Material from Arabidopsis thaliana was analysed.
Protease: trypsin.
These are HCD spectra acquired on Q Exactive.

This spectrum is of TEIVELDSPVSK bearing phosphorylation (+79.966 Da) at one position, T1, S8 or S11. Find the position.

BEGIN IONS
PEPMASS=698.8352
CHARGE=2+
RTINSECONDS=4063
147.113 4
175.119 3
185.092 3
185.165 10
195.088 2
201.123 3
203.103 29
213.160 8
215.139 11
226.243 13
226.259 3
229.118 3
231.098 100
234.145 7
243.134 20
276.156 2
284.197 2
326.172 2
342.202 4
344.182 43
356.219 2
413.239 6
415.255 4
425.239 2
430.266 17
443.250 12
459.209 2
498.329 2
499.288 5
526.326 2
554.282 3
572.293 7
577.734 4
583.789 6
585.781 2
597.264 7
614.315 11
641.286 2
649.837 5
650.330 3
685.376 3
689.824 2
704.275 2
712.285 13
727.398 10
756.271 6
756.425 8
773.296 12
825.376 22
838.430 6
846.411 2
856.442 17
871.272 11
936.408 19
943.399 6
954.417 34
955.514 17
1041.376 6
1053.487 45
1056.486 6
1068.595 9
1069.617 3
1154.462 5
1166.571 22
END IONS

So it is S8: TEIVELDS[Phospho]PVSK. Ion(s) y2 at 234.145 and y4 at 430.266: match for S8, no match for S11. The evidence from b2 at 231.098, b3 at 344.182 and y9 at 1053.487 fits S8 and not T1.

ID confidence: 0.99
Ion assignments:
| m/z | ion |
|---|---|
| 147.113 | y1 |
| 234.145 | y2 |
| 430.266 | y4 |
| 597.264 | y5 |
| 712.285 | y6 |
| 825.376 | y7 |
| 954.417 | y8 |
| 1053.487 | y9 |
| 1166.571 | y10 |
| 583.789 | y10++ |
| 231.098 | b2 |
| 344.182 | b3 |
| 443.250 | b4 |
| 572.293 | b5 |
| 685.376 | b6 |
| 413.239 | y4-NH3 |
| 499.288 | y5-H3PO4 |
| 614.315 | y6-H3PO4 |
| 727.398 | y7-H3PO4 |
| 856.442 | y8-H3PO4 |
| 936.408 | y8-H2O |
| 955.514 | y9-H3PO4 |
| 1068.595 | y10-H3PO4 |
| 326.172 | b3-H2O |
| 425.239 | b4-H2O |
| 554.282 | b5-H2O |
| 203.103 | a2 |
| 415.255 | a4 |
| 689.824 | p-H2O++ |
| 185.165 | internal IV-CO |
| 201.123 | internal VE-CO |
| 213.160 | internal IV |
| 215.139 | internal EI-CO |
| 229.118 | internal VE |
| 243.134 | internal EI |
| 342.202 | internal EIV |